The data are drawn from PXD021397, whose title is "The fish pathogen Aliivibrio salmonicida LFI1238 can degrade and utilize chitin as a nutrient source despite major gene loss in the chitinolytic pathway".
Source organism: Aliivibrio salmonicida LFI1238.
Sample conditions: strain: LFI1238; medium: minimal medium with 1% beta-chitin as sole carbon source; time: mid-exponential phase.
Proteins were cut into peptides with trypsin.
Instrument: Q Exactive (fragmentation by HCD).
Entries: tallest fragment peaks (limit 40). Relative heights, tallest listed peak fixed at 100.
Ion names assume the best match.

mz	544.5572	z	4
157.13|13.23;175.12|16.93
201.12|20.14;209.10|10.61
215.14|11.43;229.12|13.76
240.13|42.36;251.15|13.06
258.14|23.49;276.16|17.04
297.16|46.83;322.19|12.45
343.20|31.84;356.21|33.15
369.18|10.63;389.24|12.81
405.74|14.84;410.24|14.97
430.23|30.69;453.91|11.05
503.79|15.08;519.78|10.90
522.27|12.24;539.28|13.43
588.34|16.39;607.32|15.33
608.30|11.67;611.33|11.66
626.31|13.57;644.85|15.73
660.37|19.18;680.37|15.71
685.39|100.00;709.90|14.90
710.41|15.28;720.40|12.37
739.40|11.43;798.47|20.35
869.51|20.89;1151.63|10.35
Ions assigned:
  201.12 internal-VE-CO
  209.10 internal-HA
  229.12 internal-VE
  240.13 b2-H2O
  251.15 internal-LH
  258.14 b2
  276.16 y2
  297.16 internal-PAQ
  322.19 internal-ALH
  343.20 y6²⁺
  369.18 b3-H2O
  389.24 y3
  410.24 internal-LPAQ
  503.79 y9²⁺
  519.78 b9-H2O²⁺
  539.28 internal-PAQIE
  588.34 y5
  626.31 b5-H2O
  644.85 b11-H2O²⁺
  660.37 y12²⁺
  680.37 b12-H2O²⁺
  685.39 y6
  709.90 y13²⁺
  710.41 y13²⁺ M+1
  739.40 b6-H2O
  798.47 y7
  869.51 y8
  1151.63 b10-H2O
Peptide: EKEKEIVEALHALPAQIEK (almost certain, 99%)
PTMs: none
Chemical formula: C97H163N25O31
Theoretical neutral mass: 2174.1947 Da
Explained intensity: 75%
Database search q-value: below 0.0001
Source protein: Glutamine--fructose-6-phosphate aminotransferase [isomerizing] (glmS, B6EN88)
Residues: 430-448
Neutral mass: 2174.200 Da